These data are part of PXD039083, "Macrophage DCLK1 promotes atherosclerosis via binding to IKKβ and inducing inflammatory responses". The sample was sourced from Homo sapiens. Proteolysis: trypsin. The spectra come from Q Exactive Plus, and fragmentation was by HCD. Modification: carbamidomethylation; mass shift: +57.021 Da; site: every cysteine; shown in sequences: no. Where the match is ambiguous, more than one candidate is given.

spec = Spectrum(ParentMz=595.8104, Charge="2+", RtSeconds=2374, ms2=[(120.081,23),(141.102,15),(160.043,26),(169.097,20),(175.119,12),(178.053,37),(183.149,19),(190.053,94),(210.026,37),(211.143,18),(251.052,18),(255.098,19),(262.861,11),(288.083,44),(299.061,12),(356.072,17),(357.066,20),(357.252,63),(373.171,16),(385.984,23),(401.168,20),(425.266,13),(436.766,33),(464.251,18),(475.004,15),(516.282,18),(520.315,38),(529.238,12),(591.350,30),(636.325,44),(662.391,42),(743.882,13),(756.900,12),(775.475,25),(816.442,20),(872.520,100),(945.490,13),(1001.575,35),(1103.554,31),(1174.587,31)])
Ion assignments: 183.149 -> internal-PL-CO, 190.053 -> b1, 211.143 -> internal-PL, 255.098 -> b2-CH4SO, 357.252 -> y3, 436.766 -> y8++, 516.282 -> internal-PLAAY, 520.315 -> y4, 529.238 -> b4, 591.350 -> y5, 662.391 -> y6, 775.475 -> y7, 872.520 -> y8, 1001.575 -> y9
Hits:
1) (ac)-M(ox)EPLAAYPLK, very high, 99%
Theoretical neutral mass: 1189.6053 Da
Precursor error: +0.8 ppm
Bond coverage: 7 of 9
From protein: Probable glutathione peroxidase 8 (GPX8, Q8TED1)
Protein's organism: Homo sapiens
Observed mass: 1189.606 Da
Residues whose order the peaks leave open: P8-K10